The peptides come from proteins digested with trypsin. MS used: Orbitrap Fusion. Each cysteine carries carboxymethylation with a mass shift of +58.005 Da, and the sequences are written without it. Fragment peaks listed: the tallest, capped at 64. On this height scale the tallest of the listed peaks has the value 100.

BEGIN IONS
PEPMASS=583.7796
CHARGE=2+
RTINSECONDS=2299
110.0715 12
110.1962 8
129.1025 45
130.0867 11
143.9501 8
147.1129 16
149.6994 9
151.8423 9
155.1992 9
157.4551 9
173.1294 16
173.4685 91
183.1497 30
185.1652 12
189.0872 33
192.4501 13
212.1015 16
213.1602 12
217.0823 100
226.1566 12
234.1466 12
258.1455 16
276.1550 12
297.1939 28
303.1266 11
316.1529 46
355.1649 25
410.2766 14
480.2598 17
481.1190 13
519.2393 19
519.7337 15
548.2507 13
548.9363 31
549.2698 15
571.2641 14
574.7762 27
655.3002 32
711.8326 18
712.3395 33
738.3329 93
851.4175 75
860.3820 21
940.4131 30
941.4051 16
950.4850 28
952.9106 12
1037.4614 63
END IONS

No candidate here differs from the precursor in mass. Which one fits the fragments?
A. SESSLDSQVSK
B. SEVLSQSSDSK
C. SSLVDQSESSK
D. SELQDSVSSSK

Candidate B, SEVLSQSSDSK. For the b and y ions, the match counts are 4 for A, 7 for B, 2 for C and 5 for D.

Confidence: high, 99%
Fragment assignments: 217.0823 b2 | 738.3329 y7 | 851.4175 y8 | 316.1529 b3 | 129.1025 y1-H2O | 189.0872 a2 | 950.4850 y9 | 574.7762 prec-H2O²⁺ | 147.1129 y1 | 234.1466 y2 | 130.0867 y1-NH3